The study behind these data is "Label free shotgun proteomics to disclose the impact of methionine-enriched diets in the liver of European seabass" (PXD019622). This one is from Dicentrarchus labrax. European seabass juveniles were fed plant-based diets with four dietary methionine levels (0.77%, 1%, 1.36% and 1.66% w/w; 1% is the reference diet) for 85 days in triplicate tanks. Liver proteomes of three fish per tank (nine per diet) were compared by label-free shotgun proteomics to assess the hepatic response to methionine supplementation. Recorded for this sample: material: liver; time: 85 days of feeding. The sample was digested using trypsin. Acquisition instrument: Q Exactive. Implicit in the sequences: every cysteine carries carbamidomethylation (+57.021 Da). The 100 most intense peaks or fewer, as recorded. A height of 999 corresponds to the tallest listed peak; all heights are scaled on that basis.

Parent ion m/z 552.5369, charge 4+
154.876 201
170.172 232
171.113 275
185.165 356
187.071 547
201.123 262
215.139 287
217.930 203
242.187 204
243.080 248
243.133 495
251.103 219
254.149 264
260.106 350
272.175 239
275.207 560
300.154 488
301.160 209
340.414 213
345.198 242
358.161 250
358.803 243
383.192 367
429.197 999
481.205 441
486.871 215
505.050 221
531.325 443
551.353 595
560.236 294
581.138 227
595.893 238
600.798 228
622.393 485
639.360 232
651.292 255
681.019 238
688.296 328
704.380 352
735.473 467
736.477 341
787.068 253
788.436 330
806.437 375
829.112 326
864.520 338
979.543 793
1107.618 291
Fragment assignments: 275.207 (y2), 622.393 (y5), 735.473 (y6), 864.520 (y7), 979.543 (y8), 639.360 (y11(2+)), 187.071 (b2), 300.154 (b3), 429.197 (b4), 560.236 (b5), 688.296 (b6), 358.161 (int DLE), 301.160 (b3+i), 736.477 (y6+i)
Possible sequences:
1) ADLEMQIEGLQDELAYLKK 99%
Calculated monoisotopic mass: 2206.1191 Da | Precursor mass error: -0.3 ppm | Neutral mass: 2206.118 Da | Order not shown by the fragments: A1-D2, I7-E8, G9-Q11, A15-L17